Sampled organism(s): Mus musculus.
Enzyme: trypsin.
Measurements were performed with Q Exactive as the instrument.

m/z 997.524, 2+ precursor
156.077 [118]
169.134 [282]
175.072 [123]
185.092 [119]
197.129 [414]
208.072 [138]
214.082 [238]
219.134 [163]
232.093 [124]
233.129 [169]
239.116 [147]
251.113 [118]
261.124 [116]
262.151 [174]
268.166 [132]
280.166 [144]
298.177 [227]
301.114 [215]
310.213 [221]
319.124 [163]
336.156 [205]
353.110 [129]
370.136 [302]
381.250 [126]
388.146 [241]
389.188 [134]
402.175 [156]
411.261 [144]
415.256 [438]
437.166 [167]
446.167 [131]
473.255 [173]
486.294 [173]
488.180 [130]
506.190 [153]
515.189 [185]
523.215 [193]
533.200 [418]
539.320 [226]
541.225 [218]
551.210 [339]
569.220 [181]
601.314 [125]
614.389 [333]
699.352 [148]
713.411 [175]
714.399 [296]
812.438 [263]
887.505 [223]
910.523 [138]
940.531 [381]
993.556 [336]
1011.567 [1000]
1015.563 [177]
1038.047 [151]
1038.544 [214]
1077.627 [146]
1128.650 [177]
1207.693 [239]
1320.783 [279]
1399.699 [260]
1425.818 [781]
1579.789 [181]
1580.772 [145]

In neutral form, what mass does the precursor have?
Using (m/z − 1.00728) × 2, the mass is 1993.033 Da.

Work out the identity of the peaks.
y2 at 219.134; y4 at 415.256; y5 at 486.294; y6 at 614.389; y8 at 887.505; y9 at 1015.563; y10 at 1128.650; y13 at 1425.818; y13^2 at 713.411; b2 at 175.072; b3 at 232.093; b4 at 319.124; b6 at 569.220; b15 at 1579.789; b3-18 at 214.082; b4-18 at 301.114; b5-18 at 388.146; b6-18 at 551.210; a6 at 541.225; internal APV at 268.166; internal PSL-18 at 280.166; internal PSL at 298.177; internal PVL at 310.213; internal APVL at 381.250; internal PSLL at 411.261; internal C[Carbamidomethyl]LKA at 473.255; internal PSLLQ at 539.320; internal PSLLQC[Carbamidomethyl] at 699.352

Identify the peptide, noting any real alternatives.
1. SSGSSYPSLLQC[Carbamidomethyl]LKAPVLS (very strong, 99%)

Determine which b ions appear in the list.
b2, b3, b4, b6 and b15.

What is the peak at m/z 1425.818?
m/z 1425.818 is assigned as y13, that is, the last 13 residues (PSLLQCLKAPVLS), charge 1+.

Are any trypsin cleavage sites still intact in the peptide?
The enzyme failed to cut after K14, giving a count of 1.

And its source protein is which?
Trypsin (P00761, Sus scrofa), residues 134 to 152.